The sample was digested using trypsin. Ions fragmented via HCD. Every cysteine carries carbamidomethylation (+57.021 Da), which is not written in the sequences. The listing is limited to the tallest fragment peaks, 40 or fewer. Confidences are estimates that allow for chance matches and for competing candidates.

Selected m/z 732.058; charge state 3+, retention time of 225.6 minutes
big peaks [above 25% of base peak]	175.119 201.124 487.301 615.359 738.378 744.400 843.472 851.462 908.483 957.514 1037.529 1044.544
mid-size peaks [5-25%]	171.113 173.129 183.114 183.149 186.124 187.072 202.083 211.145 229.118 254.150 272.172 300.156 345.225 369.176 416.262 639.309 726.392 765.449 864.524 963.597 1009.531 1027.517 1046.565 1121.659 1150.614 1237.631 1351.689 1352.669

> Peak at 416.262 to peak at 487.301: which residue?
Measured gap 71.039 versus residue mass 71.037: a match to alanine (A).

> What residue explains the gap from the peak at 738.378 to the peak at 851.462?
gap=113.084; residue=leucine or isoleucine (L/I); residue mass=113.084

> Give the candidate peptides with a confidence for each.
[Gln->pyro-Glu]-QLREEVLGELSNVEQAAGLR [confident]

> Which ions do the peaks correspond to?
744.400 (y7), 1037.529 (b9), 851.462 (b7), 738.378 (b6), 615.359 (y6), 1044.544 (y10), 908.483 (b8), 175.119 (y1), 487.301 (y5), 957.514 (y9), 201.124 (int(LS)), 843.472 (y8), 345.225 (y3), 416.262 (y4), 187.072 (int(GE)), 229.118 (int(EV)), 1150.614 (b10), 639.309 (b5), 1351.689 (b12), 202.083 (int(SN)), 1009.531 (a9), 1027.517 (y10-NH3), 171.113 (int(LG)), 300.156 (int(LGE)), 173.129 (int(LS-CO)), 183.114 (int(LS-H2O))

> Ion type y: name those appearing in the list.
y1, y3, y4, y5, y6, y7, y8, y9 and y10.

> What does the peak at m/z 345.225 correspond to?
Identity of m/z 345.225: y3 - the last 3 residues (GLR), charge 1+.